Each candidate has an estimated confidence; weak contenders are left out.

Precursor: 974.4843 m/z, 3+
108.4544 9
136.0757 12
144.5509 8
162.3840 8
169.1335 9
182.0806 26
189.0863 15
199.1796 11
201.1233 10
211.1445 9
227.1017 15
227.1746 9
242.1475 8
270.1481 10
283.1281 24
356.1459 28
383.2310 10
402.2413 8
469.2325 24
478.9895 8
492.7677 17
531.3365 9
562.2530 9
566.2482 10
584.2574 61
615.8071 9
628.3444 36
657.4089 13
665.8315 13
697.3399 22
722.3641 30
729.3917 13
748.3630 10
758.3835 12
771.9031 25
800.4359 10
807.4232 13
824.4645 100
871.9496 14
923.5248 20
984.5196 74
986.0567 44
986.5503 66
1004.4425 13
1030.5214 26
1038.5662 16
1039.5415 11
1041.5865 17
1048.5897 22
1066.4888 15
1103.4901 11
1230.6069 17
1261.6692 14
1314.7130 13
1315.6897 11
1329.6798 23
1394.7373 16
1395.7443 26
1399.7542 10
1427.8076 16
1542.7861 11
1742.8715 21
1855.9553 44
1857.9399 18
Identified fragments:
182.08 y1 +Y
283.13 y2 +T
1066.49 y9
227.17 b2 +IL
1230.61 b10
615.81 b10(2+)
1329.68 b11 +V
722.36 b12(2+) +N
1542.79 b13 +V
771.90 b13(2+)
807.42 b14(2+) +A
1742.87 b15 +E
1855.96 b16 +L
199.18 a2
356.15 int PEE
584.26 int PEEID
697.34 int PEEIDI
136.08 imm Y
Top candidate: ILNDVQDRFEVNVAELPEEIDISTY - 90%
PTMs: none
Error: -1.1 ppm
Matched intensity: 32%
Bonds covered: 10 of 24
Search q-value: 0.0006
Taxon: Homo sapiens

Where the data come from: Sample: Homo sapiens. The study asks which post-translational modifications leucyl-tRNA synthetase (LARS) acquires when cells are stimulated with amino acids, linked to its lysosomal, mTORC1-activating role. FLAG-tagged LARS expressed in HEK293T cells was affinity-purified after 24 h amino acid starvation or after 1 h amino acid restimulation, and the LARS gel band was analysed for phosphorylation. The protease used was trypsin. The experiment used Orbitrap Eclipse as its mass spectrometer.